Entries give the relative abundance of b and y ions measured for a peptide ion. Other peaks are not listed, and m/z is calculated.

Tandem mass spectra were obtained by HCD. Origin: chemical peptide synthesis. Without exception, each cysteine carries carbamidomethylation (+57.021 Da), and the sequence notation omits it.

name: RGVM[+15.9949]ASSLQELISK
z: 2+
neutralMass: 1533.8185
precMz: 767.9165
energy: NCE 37
m/z | norm. int. | annotation
--- | --- | ---
234.1448 | 999 | y2
1075.5200 | 899 | b10
818.4189 | 500 | b8
147.1128 | 440 | y1
1188.6041 | 380 | b11
705.3348 | 370 | b7
946.4775 | 280 | b9
538.2637 | 270 | b10 2+
347.2289 | 230 | y3
460.3130 | 190 | y4
409.7131 | 140 | b8 2+
618.3028 | 120 | b6
1301.6882 | 90 | b12
460.2337 | 80 | b4
473.7424 | 70 | b9 2+
531.2708 | 50 | b5
589.3555 | 50 | y5

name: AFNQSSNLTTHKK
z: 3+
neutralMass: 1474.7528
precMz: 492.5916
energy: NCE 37
m/z | norm. int. | annotation
--- | --- | ---
1015.5531 | 999 | y9
614.3621 | 969 | y5
219.1128 | 599 | b2
513.3143 | 559 | y4
928.5211 | 559 | y8
412.2667 | 529 | y3
275.2078 | 470 | y2
727.4461 | 380 | y6
841.4890 | 310 | y7
508.2802 | 300 | y9 2+
147.1128 | 280 | y1
629.3309 | 200 | y11 2+
464.7642 | 120 | y8 2+
333.1557 | 110 | b3
307.6847 | 80 | y5 2+
421.2481 | 80 | y7 2+
572.3094 | 60 | y10 2+
364.2267 | 40 | y6 2+
548.2463 | 30 | b5
461.2143 | 20 | b4
1143.6117 | 20 | y10

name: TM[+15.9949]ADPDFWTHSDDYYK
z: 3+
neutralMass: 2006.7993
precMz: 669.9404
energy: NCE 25
m/z | norm. int. | annotation
--- | --- | ---
880.3654 | 999 | y14 2+
787.3333 | 979 | y12 2+
249.0903 | 380 | b2
844.8468 | 270 | y13 2+
681.2935 | 200 | y10 2+
435.1544 | 160 | b4
927.3843 | 110 | y7
1028.4320 | 110 | y8
790.3254 | 90 | y6
147.1128 | 80 | y1
320.1275 | 80 | b3
473.2395 | 70 | y3
953.8831 | 60 | y15 2+
310.1761 | 50 | y2
464.1958 | 50 | y7 2+
794.3026 | 50 | b7
1214.5112 | 50 | y9
514.7196 | 40 | y8 2+
607.7593 | 40 | y9 2+
588.2664 | 30 | y4
647.2341 | 30 | b6
768.2908 | 30 | b13 2+
703.2933 | 20 | y5
738.8069 | 20 | y11 2+
1361.5797 | 20 | y10
609.7479 | 10 | b10 2+
849.8224 | 10 | b14 2+
980.3818 | 10 | b8

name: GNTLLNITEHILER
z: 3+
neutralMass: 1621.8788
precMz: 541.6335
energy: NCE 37
m/z | norm. int. | annotation
--- | --- | ---
897.4789 | 999 | y7
667.3886 | 639 | y5
172.0717 | 470 | b2
530.3297 | 430 | y4
796.4312 | 420 | y6
417.2456 | 390 | y3
562.8066 | 330 | y9 2+
273.1194 | 300 | b3
334.1979 | 280 | y5 2+
449.2431 | 280 | y7 2+
619.3486 | 280 | y10 2+
175.1190 | 270 | y1
1010.5629 | 250 | y8
505.7851 | 230 | y8 2+
1124.6058 | 220 | y9
304.1616 | 120 | y2
1237.6899 | 70 | y10
398.7192 | 50 | y6 2+
675.8906 | 40 | y11 2+
386.2034 | 20 | b4
726.4145 | 20 | b7

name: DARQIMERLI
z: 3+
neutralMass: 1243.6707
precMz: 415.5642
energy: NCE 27
m/z | norm. int. | annotation
--- | --- | ---
530.3297 | 999 | y4
661.3702 | 869 | y5
471.2310 | 589 | b4
584.3151 | 440 | b5
529.8106 | 190 | y8 2+
343.1725 | 120 | b3
401.2871 | 110 | y3
245.1860 | 90 | y2
565.3292 | 80 | y9 2+
500.7533 | 70 | b8 2+
132.1019 | 60 | y1
236.1192 | 60 | b4 2+
557.2953 | 60 | b9 2+
331.1887 | 50 | y5 2+
187.0713 | 40 | b2
292.6612 | 30 | b5 2+
774.4542 | 30 | y6